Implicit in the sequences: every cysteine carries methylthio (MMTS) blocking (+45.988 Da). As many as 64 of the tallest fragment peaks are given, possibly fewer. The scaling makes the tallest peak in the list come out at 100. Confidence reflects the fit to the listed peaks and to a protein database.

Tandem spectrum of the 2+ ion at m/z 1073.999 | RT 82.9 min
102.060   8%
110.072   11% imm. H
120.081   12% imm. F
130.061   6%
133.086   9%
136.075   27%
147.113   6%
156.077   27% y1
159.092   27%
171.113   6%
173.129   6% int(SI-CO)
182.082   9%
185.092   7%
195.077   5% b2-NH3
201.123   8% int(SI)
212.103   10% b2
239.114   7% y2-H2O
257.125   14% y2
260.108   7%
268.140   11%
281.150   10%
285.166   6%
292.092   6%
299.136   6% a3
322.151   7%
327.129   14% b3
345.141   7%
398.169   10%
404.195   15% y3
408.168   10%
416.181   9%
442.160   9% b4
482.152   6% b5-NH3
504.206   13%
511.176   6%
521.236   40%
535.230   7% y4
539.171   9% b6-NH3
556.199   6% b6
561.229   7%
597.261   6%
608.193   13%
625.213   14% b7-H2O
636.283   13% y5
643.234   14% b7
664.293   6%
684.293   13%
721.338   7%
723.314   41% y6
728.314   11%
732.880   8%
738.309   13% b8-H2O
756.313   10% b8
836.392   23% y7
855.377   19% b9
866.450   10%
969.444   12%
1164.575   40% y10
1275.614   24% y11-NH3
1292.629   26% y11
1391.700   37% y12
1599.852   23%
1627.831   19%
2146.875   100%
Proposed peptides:
- NPDDGGSIVQSLQISTMFTH | good
Modifications: none | Monoisotopic mass: 2146.0001 Da | Matched intensity: 48% | Cleavage: one end was not made by the enzyme | Order not fixed by the main ion series: N1-P2, S11-Q13

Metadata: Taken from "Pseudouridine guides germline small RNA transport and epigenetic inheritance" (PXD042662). The sample was taken from Arabidopsis thaliana. Protease: trypsin. Tandem mass spectra were obtained on Orbitrap Exploris 480.